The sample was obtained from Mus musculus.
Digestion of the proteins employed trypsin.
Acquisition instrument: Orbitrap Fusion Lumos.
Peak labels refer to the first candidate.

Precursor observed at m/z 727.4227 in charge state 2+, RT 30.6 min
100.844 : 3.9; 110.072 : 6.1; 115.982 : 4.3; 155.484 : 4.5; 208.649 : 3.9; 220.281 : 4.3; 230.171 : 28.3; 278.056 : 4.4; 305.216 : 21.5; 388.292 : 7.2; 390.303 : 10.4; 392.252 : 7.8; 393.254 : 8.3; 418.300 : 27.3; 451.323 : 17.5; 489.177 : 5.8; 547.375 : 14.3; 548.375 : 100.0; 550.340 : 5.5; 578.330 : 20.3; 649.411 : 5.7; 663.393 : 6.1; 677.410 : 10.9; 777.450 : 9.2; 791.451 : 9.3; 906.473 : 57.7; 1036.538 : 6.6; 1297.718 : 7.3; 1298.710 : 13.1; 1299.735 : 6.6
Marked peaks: tag ion 305.216 | a1 390.303 | b1 418.300 | y1 451.323 | internal-C[Carbamidomethyl]VND 489.177 | y2 548.375 | a2 550.340 | b2 578.330 | a3 649.411 | y3 663.393 | b3 677.410 | y4 777.450 | b4 791.451 | b5 906.473 | y6 1036.538
Putative peptide: [TMTpro]-LC[Carbamidomethyl]VNDPK[TMTpro]
Certainty: 99%
Elemental formula: C51[13C]14H110N12[15N]4O18S
Monoisotopic mass: 1452.8256 Da
Error: +3.6 ppm
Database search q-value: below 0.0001
Organism: Mus musculus
Precursor neutral mass: 1452.831 Da
Stretches of unproven order: none